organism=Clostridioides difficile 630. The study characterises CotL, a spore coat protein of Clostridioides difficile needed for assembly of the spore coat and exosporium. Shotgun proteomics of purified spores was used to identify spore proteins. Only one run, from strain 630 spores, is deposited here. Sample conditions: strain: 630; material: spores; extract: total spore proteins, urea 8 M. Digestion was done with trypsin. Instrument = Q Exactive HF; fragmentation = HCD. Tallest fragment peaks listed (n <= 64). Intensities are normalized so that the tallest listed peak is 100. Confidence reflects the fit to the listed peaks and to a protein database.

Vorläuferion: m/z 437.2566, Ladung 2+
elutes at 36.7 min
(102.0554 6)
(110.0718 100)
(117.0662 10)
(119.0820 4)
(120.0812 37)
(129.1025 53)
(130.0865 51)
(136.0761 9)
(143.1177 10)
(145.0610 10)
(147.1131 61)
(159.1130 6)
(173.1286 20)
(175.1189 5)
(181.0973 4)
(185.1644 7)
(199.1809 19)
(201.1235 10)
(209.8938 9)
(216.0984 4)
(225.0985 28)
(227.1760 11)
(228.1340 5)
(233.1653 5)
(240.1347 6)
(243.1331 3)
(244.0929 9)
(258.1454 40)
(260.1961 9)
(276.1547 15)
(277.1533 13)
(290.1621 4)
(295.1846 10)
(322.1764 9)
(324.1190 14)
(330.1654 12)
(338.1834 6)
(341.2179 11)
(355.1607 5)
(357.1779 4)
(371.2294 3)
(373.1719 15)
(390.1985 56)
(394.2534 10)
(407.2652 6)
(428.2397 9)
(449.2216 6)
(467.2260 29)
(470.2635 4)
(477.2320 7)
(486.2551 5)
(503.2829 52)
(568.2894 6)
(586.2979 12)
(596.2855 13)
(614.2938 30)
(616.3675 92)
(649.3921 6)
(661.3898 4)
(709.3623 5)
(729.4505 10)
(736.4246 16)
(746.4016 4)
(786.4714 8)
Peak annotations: 102.06 = imm E, 117.07 = a2, 129.10 = y1-H2O, 130.09 = y1-NH3, 145.06 = b2, 147.11 = y1, 199.18 = internal IL-CO, 216.10 = internal NE-CO, 227.18 = internal IL, 228.13 = internal IN, 240.13 = b3-H2O, 244.09 = internal NE, 258.15 = b3, 276.15 = y2, 341.22 = internal LIN, 357.18 = internal INE, 371.23 = b4, 373.17 = y3-NH3, 390.20 = y3, 470.26 = internal LINE, 486.26 = y4-NH3, 503.28 = y4, 616.37 = y5, 729.45 = y6, 786.47 = y7
Suggested sequence: SGILINEK (secure)
Modified residues: none; Formula: C38H68N10O13; Monoisotopic mass: 872.4967 Da; Precursor mass error: +2.2 ppm; Share of listed intensity explained: 53%; Bond coverage: 7 of 7; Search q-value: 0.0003; Source protein: Vitamin B12-dependent ribonucleotide reductase (CD630_12610, Q18BC3); Order taken from the database: none